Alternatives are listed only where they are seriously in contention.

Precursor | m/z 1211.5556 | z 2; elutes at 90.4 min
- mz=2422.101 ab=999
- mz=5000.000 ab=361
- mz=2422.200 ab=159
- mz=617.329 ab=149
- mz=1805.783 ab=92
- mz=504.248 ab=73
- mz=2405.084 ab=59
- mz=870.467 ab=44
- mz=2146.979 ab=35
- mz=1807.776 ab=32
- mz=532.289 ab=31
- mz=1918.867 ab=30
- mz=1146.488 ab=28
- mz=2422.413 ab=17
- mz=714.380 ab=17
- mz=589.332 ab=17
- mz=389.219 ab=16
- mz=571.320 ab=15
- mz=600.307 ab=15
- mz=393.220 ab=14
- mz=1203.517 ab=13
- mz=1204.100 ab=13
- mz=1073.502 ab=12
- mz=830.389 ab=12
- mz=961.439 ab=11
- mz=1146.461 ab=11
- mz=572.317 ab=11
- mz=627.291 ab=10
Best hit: FQIDLPGVENYGFEGESSFMR
Conf.: 0.90
Modified residues: none
Chemical formula: C109H156N26O35S
Explained intensity: 66%
Bond coverage: 8 of 20
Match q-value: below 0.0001
Order not shown by the fragments: F1-Q2, G7-V8, E9-Y11, G12-E16, S17-R21
Annotation: 389.219 [b3], 504.248 [b4], 589.332 [a5], 600.307 [b5-NH3], 617.329 [b5], 627.291 [y5], 714.380 [b6], 870.467 [b8], 1146.488 [y10], 1805.783 [y16], 1918.867 [y17], 2146.979 [y19], 2422.101 [parent]

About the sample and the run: Sampled organism(s): Adineta vaga. Sample details: material: whole animal soluble protein extract. The peptides result from digestion with trypsin. Mass spectrometer used: timsTOF Pro.